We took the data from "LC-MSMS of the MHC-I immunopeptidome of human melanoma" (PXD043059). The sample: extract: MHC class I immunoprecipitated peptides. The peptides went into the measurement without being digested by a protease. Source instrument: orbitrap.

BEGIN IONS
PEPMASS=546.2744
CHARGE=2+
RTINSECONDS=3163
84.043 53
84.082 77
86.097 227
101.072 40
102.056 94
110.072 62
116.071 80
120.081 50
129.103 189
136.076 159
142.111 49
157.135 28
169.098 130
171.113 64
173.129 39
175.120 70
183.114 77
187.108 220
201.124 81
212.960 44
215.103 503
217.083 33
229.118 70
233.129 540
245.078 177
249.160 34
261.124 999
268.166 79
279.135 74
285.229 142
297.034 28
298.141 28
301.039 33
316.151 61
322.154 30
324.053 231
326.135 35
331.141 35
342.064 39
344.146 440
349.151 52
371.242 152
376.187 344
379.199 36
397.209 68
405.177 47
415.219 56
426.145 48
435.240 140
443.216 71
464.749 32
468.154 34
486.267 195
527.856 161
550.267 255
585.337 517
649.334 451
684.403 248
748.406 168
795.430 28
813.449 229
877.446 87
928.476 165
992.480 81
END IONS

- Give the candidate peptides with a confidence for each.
    VDEVVDIM[Oxidation]R [99%]

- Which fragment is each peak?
  84.043 (imm E-H2O); 86.097 (imm L/I); 102.056 (imm E); 175.120 (y1); 187.108 (a2); 215.103 (b2); 316.151 (a3); 322.154 (y2); 326.135 (b3-H2O); 344.146 (b3); 371.242 (y3-CH4SO); 415.219 (a4); 435.240 (y3); 443.216 (b4); 486.267 (y4-CH4SO); 550.267 (y4); 585.337 (y5-CH4SO); 649.334 (y5); 684.403 (y6-CH4SO); 748.406 (y6); 813.449 (y7-CH4SO); 877.446 (y7); 928.476 (y8-CH4SO); 992.480 (y8)

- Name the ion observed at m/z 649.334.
  m/z 649.334 is identified as y5, representing the last 5 residues (VDIMR), charge 1+.

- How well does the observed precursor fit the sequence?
  Compared with the calculated m/z (546.2737), the error amounts to +1.3 ppm.